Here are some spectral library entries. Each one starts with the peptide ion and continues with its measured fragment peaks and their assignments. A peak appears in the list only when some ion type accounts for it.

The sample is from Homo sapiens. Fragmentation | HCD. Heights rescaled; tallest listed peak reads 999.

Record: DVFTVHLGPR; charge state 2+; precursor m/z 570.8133
110.072 [109] [imm H]
120.082 [453] [imm F]
175.120 [112] [y(1)]
187.109 [949] [a(2)]
215.104 [395] [b(2)]
221.129 [106] [int FT-CO]
223.157 [51] [int HL-CO]
231.114 [171] [int FT-H2O]
237.135 [58] [int VH]
249.125 [108] [int FT]
251.151 [109] [int HL]
255.147 [46] [y(2)-NH3]
272.172 [75] [y(2)]
290.173 [270] [y(5)(2+)]
312.169 [58] [y(3)-NH3]
329.195 [538] [y(3)]
338.183 [49] [int TVH]
339.708 [112] [y(6)(2+)]
350.220 [46] [int VHL]
362.175 [83] [b(3)]
390.233 [114] [y(7)(2+)]
425.253 [42] [y(4)-NH3]
442.280 [474] [y(4)]
445.209 [245] [b(4)-H2O]
451.267 [22] [int TVHL]
454.761 [66] [y(8)-H2O(2+)]
463.222 [80] [b(4)]
463.766 [237] [y(8)(2+)]
485.255 [54] [int FTVH]
513.297 [16] [y(9)(2+)]
544.282 [80] [b(5)-H2O]
562.311 [75] [y(5)-NH3]
579.339 [999] [y(5)]
678.408 [566] [y(6)]
699.349 [46] [b(6)]
779.455 [823] [y(7)]
812.435 [37] [b(7)]
908.517 [59] [y(8)-H2O]
909.503 [42] [y(8)-NH3]
926.524 [685] [y(8)]
Est. probability: 0.99

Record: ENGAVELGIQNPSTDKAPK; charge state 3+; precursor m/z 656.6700
129.103 [430] [y(1)-H2O]
143.119 [235] [int AV-CO]
171.113 [234] [int AV]
201.124 [269] [int VE-CO]
216.099 [174] [a(2)]
226.083 [599] [b(2)-H2O]
229.118 [331] [int VE]
243.109 [349] [int QN]
244.166 [554] [y(2)]
283.105 [781] [b(3)-H2O]
300.156 [182] [int AVE]
315.203 [169] [y(3)]
354.143 [928] [b(4)-H2O]
422.237 [259] [y(8)(2+)]
453.211 [296] [b(5)-H2O]
534.776 [171] [y(10)-NH3(2+)]
543.283 [172] [y(10)(2+)]
600.301 [190] [int PSTDKA]
628.340 [627] [y(12)(2+)]
628.839 [650] [y(12)(2+) isotope]
684.880 [825] [y(13)(2+)]
740.395 [256] [y(14)-H2O(2+)]
740.898 [302] [y(14)-NH3(2+)]
749.400 [856] [y(14)(2+)]
798.940 [466] [y(15)(2+)]
799.438 [626] [y(15)(2+) isotope]
843.460 [999] [y(8)]
862.963 [248] [y(17)(2+)]
863.466 [395] [y(17)(2+) isotope]
957.501 [530] [y(9)]
1068.538 [308] [y(10)-NH3]
1085.566 [257] [y(10)]
1255.663 [176] [y(12)]
Est. probability: 0.90

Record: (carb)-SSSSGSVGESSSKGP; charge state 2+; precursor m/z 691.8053
102.056 [43] [imm E]
103.051 [87] [a(1)]
116.071 [758] [y(1)]
131.045 [178] [b(1)]
147.076 [48] [int SS-CO]
157.061 [136] [int SS-H2O]
173.092 [999] [y(2)]
175.071 [109] [int SS]
198.124 [55] [int SK-H2O]
200.067 [334] [b(2)-H2O]
216.134 [273] [int SK]
287.098 [537] [b(3)-H2O]
301.187 [314] [y(3)]
305.108 [152] [b(3)]
374.131 [490] [b(4)-H2O]
388.220 [226] [y(4)]
390.199 [55] [int SSSK]
392.141 [101] [b(4)]
431.151 [233] [b(5)-H2O]
475.250 [213] [y(5)]
508.198 [51] [a(6)]
518.183 [427] [b(6)-H2O]
536.194 [143] [b(6)]
562.284 [425] [y(6)]
617.251 [170] [b(7)-H2O]
748.347 [936] [y(8)]
847.421 [331] [y(9)]
934.442 [48] [y(10)]
991.471 [254] [y(11)]
1078.495 [92] [y(12)]
1165.530 [41] [y(13)]
Est. probability: 0.99

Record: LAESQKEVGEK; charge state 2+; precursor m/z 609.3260
129.103 [309] [y(1)-H2O]
130.087 [195] [y(1)-NH3]
147.113 [498] [y(1)]
157.134 [644] [a(2)]
167.119 [88] [b(2)-H2O]
185.129 [822] [b(2)]
314.172 [212] [b(3)]
333.177 [358] [y(3)]
401.207 [81] [b(4)]
432.248 [311] [y(4)]
452.743 [324] [y(8)(2+)]
517.264 [645] [y(9)(2+)]
543.285 [166] [y(5)-H2O]
544.274 [73] [y(10)-NH3(2+)]
552.783 [999] [y(10)(2+)]
600.321 [303] [precursor-H2O(2+)]
689.390 [393] [y(6)]
786.404 [200] [b(7)]
817.446 [208] [y(7)]
904.476 [791] [y(8)]
1033.520 [663] [y(9)]
1071.541 [204] [b(10)]
1104.556 [176] [y(10)]
Est. probability: 0.99

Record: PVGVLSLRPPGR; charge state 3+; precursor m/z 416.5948
129.103 [35] [int VG-CO]
157.098 [11] [int VG]
167.120 [109] [int PP-CO]
169.135 [228] [a(2)]
175.120 [54] [y(1)]
195.115 [14] [int PP]
197.130 [54] [b(2)]
270.185 [11] [int GVL]
329.195 [45] [y(3)]
348.224 [10] [y(6)(2+)]
391.738 [75] [y(7)(2+)]
426.249 [174] [y(4)]
448.281 [126] [y(8)(2+)]
497.815 [45] [y(9)(2+)]
526.326 [999] [y(10)(2+)]
565.322 [37] [y(5)-NH3]
575.861 [375] [y(11)(2+)]
765.442 [52] [y(7)-NH3]
878.532 [38] [y(8)-NH3]
Est. probability: 0.99

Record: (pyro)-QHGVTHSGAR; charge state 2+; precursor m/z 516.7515
110.071 [226] [imm H]
112.087 [41] [imm R-NH3]
158.092 [53] [y(1)-NH3]
175.118 [292] [y(1)]
195.088 [30] [int HG]
211.118 [25] [int TH-CO]
221.103 [587] [a(2)]
225.098 [30] [int HS]
231.087 [32] [b(2)-H2O]
239.113 [66] [int TH]
246.155 [28] [y(2)]
249.097 [999] [b(2)]
258.145 [21] [int GVT]
264.137 [35] [y(5)(2+)]
278.124 [45] [a(3)]
303.176 [148] [y(3)]
306.118 [877] [b(3)]
314.660 [68] [y(6)(2+)]
326.147 [26] [int THS]
372.198 [22] [y(4)-H2O]
373.182 [40] [y(4)-NH3]
377.192 [659] [a(4)]
387.175 [27] [b(4)-H2O]
390.208 [422] [y(4)]
392.706 [99] [y(8)(2+)]
395.201 [24] [int HGVT]
405.187 [263] [b(4)]
461.235 [45] [y(9)(2+)]
488.224 [208] [b(5)-H2O]
506.234 [72] [b(5)]
507.745 [332] [precursor-H2O(2+)]
509.256 [32] [y(5)-H2O]
510.242 [42] [y(5)-NH3]
527.267 [539] [y(5)]
610.302 [80] [y(6)-H2O]
611.292 [64] [y(6)-NH3]
615.299 [36] [a(6)]
625.281 [31] [b(6)-H2O]
628.314 [955] [y(6)]
643.292 [34] [b(6)]
712.313 [22] [b(7)-H2O]
727.382 [159] [y(7)]
766.393 [37] [y(8)-H2O]
767.379 [44] [y(8)-NH3]
784.403 [591] [y(8)]
858.382 [27] [b(9)]
Est. probability: 0.99